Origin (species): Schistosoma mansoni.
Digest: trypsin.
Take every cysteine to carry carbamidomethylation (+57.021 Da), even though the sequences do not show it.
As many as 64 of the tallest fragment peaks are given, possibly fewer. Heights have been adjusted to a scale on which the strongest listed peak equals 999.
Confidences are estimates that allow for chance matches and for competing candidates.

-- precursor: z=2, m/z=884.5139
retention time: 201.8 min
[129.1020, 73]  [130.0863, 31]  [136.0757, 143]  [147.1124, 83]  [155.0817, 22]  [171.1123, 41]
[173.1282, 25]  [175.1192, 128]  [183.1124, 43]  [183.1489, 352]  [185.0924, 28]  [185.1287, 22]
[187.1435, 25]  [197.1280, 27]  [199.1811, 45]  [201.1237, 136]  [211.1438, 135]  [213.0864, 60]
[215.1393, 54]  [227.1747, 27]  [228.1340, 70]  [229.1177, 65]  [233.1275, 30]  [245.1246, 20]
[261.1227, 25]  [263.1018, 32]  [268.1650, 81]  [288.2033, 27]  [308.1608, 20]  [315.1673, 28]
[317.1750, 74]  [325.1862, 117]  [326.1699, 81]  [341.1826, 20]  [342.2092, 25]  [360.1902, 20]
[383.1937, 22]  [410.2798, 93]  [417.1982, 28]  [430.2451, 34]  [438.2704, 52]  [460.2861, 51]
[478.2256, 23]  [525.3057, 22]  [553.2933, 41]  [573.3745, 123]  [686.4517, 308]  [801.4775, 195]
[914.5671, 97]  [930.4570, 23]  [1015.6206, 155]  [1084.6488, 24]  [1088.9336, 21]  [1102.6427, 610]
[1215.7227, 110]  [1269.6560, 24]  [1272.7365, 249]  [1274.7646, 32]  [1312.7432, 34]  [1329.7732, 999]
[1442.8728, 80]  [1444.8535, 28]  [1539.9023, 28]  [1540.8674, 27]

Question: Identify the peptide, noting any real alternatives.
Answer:
  IDPLGGLSTLDILTAIR, 99%

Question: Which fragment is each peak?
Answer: 171.1123 is internal LG, 175.1192 is y1, 183.1489 is internal PL-28, 185.0924 is internal DP-28, 185.1287 is internal AI, 187.1435 is internal TL-28, 197.1280 is internal TL-18, 199.1811 is internal IL-28, 201.1237 is a2, 211.1438 is internal PL, 213.0864 is internal DP, 215.1393 is internal TL, 227.1747 is internal IL, 228.1340 is internal LGG, 229.1177 is b2, 268.1650 is internal PLG, 288.2033 is y2, 308.1608 is b3-18, 315.1673 is internal GGLS, 325.1862 is internal PLGG, 326.1699 is b3, 342.2092 is y3-17, 383.1937 is internal DPLG, 417.1982 is internal STLD, 438.2704 is internal PLGGL, 460.2861 is y4, 553.2933 is b6, 573.3745 is y5, 686.4517 is y6, 801.4775 is y7, 914.5671 is y8, 1015.6206 is y9, 1084.6488 is y10-18, 1102.6427 is y10, 1215.7227 is y11, 1272.7365 is y12, 1312.7432 is y13-17, 1329.7732 is y13, 1442.8728 is y14, 1539.9023 is y15

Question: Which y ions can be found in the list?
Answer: y1, y2, y4, y5, y6, y7, y8, y9, y10, y11, y12, y13, y14 and y15.

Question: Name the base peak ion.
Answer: The annotation at m/z 1329.7732 is y13, which stands for the last 13 residues (GGLSTLDILTAIR), charge 1+.